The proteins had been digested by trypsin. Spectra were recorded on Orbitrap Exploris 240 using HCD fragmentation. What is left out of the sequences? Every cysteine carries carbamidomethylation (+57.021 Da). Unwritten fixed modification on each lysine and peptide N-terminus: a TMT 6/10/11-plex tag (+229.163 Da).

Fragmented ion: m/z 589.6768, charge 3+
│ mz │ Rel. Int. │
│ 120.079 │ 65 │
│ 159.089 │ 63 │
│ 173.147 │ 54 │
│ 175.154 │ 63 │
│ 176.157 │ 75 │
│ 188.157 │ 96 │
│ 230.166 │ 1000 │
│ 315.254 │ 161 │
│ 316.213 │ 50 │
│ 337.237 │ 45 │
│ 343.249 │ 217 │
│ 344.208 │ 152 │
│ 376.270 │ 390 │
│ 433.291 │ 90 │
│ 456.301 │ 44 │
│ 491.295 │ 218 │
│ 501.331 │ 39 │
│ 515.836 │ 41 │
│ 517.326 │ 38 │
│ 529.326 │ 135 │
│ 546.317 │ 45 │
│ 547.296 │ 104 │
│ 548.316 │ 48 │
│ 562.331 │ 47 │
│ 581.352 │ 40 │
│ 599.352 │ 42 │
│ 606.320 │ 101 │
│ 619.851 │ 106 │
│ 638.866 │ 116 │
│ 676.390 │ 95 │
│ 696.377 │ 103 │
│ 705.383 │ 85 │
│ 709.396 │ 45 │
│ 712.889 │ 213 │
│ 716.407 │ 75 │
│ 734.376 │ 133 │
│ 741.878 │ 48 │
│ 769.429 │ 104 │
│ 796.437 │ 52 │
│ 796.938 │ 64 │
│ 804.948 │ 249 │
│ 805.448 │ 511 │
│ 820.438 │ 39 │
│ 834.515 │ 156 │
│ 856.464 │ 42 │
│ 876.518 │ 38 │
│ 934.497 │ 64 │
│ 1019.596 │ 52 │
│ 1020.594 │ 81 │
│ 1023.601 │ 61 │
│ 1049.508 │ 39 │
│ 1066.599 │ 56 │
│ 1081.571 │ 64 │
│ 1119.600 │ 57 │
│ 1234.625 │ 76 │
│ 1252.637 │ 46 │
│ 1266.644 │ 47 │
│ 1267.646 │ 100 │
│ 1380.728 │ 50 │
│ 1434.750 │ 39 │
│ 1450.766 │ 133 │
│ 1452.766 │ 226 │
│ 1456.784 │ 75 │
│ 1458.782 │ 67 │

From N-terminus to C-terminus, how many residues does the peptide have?
8 residues in total.

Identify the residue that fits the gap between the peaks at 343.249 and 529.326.
Measured gap 186.077 versus residue mass 186.079: a match to tryptophan (W).

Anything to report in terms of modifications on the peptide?
No, none.

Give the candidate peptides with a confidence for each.
LWFKQDDK
Chance of being right: 0.99

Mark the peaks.
120.08 (immonium F), 159.09 (immonium W), 230.17 (whole tag), 315.25 (a1), 343.25 (b1), 376.27 (y1), 491.30 (y2), 501.33 (a2), 517.33 (b4++), 529.33 (b2), 546.32 (y5++), 581.35 (b5++), 606.32 (y3), 619.85 (y6++), 638.87 (b6++), 676.39 (b3), 696.38 (b7++), 712.89 (y7++), 734.38 (y4)

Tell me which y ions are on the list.
y1, y2, y3, y4, y5, y6 and y7.